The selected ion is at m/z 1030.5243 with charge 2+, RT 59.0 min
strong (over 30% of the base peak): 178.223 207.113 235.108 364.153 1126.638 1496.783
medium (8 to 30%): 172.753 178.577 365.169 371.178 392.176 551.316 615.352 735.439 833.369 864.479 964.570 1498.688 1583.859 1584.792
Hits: {"SFELSPSWYVEALQYIK": 0.90}
PTMs: none
Molecular formula: C99H142N20O28
Matched intensity: 49%
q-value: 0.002
Neutral mass: 2059.034 Da
Order taken from the database: S1-F2, L4-S5, P6-V10, A12-L13, Q14-K17
Interpreted peaks:
207.113 → a2
235.108 → b2
364.153 → b3
551.316 → y4
735.439 → y6
864.479 → y7
1496.783 → y12

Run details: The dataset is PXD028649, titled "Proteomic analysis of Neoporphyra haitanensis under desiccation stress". The specimen is from Pyropia haitanensis. Recorded for this sample: material: thalli; treatment: desiccation to 5% relative water content. Proteolysis was carried out with trypsin. Spectra were acquired by HCD fragmentation; the instrument was Orbitrap Fusion Lumos.